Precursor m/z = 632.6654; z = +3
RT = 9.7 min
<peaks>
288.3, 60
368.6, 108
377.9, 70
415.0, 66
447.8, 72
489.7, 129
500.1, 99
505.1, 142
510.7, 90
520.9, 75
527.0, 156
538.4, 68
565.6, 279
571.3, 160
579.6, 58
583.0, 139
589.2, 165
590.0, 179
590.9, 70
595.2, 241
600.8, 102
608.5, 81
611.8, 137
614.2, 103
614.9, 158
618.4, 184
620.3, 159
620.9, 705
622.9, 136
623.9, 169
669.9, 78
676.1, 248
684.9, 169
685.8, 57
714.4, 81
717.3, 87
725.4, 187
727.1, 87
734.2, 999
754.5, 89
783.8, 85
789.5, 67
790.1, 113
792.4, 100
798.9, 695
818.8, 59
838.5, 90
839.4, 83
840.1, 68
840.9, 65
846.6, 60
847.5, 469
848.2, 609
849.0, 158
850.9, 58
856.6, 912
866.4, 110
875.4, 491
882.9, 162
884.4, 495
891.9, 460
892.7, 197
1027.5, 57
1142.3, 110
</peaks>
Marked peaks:
ion	m/z
y(6)^2	377.9
y(8)^2	500.1
y(15)^3	595.2
y(10)^2	620.9
y(11)^2	684.9
y(12)^2	734.2
y(6)	754.5
y(13)^2	798.9
b(14)^2	818.8
y(14)-H2O^2	847.5
y(14)^2	856.6
b(15)-H2O^2	866.4
b(15)^2	875.4
y(15)^2	891.9
b(9)	1027.5
Best hit: LADEVQNKEDHQKTLK - 99%
PTMs: none
Chemical formula: C80H134N24O29
Precursor mass error: -0.3 ppm
Bond coverage: 11 of 15
Protein match: Aspartokinase (C8U37_105124, A0A2T5IN30)
Location: 55-70
Organism: Trichococcus patagoniensis

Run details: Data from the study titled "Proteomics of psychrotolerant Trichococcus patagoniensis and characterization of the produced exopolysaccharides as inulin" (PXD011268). The sample under study is from Trichococcus patagoniensis. Sample details: strain: DSM 18806T; material: cells; treatment: growth at 0 °C; extract: French press lysate, in-gel tryptic digest; fraction: gel slice c. Digestion was done with trypsin. Mass spectrometer LTQ Orbitrap, fragmentation CID. Fragment m/z values are accurate only to about 0.5.